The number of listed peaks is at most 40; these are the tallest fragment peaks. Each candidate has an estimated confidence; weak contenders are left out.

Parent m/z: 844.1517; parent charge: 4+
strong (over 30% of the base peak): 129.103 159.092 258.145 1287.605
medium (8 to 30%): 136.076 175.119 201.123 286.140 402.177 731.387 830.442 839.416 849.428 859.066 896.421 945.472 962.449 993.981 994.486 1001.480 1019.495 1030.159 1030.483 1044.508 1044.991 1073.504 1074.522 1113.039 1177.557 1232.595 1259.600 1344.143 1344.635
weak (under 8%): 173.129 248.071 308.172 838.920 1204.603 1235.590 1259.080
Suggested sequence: [+57.0215]-VESGAWIGYEHTSFC[+57.0215]GQQFILERGEYPR 0.20 / VE[+57.0215]SGAWIGYEHTSFC[+57.0215]GQQFILERGEYPR 0.15 / another sequence or form 0.65
The fragments leave the site open.
Peak assignments (first sequence): 175.12 is y1; 993.98 is y16^2+; 1044.51 is y17^2+; 1113.04 is y18^2+; 1177.56 is y19^2+; 1259.08 is y20^2+; 1287.61 is y21^2+; 1344.14 is y22^2+; 896.42 is y22^3+; 1030.16 is y26^3+; 286.14 is b2; 839.42 is b8-18; 129.10 is a1; 258.15 is a2; 402.18 is int(SGAW); 136.08 is Imm-Y; 159.09 is Imm-W; 994.49 is y16^2+ M+1; 1344.64 is y22^2+ M+1

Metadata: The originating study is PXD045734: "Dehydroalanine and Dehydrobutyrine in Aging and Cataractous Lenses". organism=Homo sapiens. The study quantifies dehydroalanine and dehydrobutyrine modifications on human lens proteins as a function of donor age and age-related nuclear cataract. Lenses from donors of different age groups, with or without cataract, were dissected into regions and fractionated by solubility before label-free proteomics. Conditions of this sample: material: lens fiber cells; extract: urea-insoluble fraction; lens region: inner nucleus. Proteins were subjected to digestion with trypsin. Fragmentation by HCD; spectra measured on Q Exactive.